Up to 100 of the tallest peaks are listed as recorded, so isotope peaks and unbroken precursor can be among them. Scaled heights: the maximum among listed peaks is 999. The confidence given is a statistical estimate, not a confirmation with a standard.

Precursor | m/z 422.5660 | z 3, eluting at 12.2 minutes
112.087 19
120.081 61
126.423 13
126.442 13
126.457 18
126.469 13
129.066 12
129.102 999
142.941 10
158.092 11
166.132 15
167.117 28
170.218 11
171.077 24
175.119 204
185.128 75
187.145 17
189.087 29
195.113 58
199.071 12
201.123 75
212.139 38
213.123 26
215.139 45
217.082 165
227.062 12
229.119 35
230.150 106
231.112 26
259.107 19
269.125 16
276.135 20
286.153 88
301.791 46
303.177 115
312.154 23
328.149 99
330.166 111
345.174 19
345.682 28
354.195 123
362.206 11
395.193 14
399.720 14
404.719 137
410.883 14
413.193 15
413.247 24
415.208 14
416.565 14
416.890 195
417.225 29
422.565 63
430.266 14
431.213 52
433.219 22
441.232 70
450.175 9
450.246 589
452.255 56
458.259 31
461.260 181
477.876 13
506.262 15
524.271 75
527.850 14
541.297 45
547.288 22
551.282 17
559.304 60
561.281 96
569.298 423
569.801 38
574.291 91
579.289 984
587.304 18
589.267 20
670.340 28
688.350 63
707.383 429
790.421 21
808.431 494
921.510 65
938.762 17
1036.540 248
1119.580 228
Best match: KTDLTKEFQR
How sure: 99%
PTMs: none
Formula: C55H92N16O18
Calculated mass: 1264.6776 Da
Error: -1.1 ppm
Explained intensity: 76%
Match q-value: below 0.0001
Protein: Peptidase A1 domain-containing protein (SMACR_07843, A0A8S8ZLD4)
Residues: 69-78
Residues the ladder does not order: none
Labelled peaks: 112.09 -> imm. R-NH3, 120.08 -> imm. F, 158.09 -> y1-NH3, 175.12 -> y1, 187.15 -> internal LT-CO, 189.09 -> internal TD-CO, 199.07 -> internal TD-H2O, 201.12 -> internal DL-CO, 212.14 -> b2-H2O, 213.12 -> b2-NH3, 215.14 -> internal LT, 217.08 -> internal TD, 229.12 -> internal DL, 230.15 -> b2, 276.14 -> internal FQ, 286.15 -> y2-NH3, 303.18 -> y2, 312.15 -> internal TDL-H2O, 328.15 -> b3-NH3, 330.17 -> internal TDL, 345.17 -> b3, 345.68 -> y5-NH3^2, 354.20 -> y5^2, 399.72 -> b7-H2O^2, 404.72 -> y6^2, 416.57 -> parent-H2O^3, 416.89 -> parent-NH3^3, 417.23 -> parent-NH3^3 iso1, 422.57 -> parent^3, 430.27 -> a4, 431.21 -> internal TDLT, 433.22 -> y3-NH3, 441.23 -> b4-NH3, 450.25 -> y3, 452.26 -> y7-H2O^2, 458.26 -> b4, 461.26 -> y7^2, 506.26 -> internal TKEF, 541.30 -> b5-H2O, 559.30 -> b5, 561.28 -> y4-H2O, 569.30 -> y9^2, 569.80 -> y9^2 iso1, 579.29 -> y4, 707.38 -> y5, 790.42 -> y6-H2O, 808.43 -> y6, 921.51 -> y7, 1036.54 -> y8, 1119.58 -> y9-H2O

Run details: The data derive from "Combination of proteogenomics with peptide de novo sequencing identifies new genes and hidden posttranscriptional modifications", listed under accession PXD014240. Organism of origin: Sordaria macrospora. Conditions of this sample: strain: R19027 (wild type); genotype: wild type; genome: PRJNA391581; material: mycelium; time: 7 days; medium: BMM liquid medium; method: trypsin digestion, pH 8. The digestion used trypsin.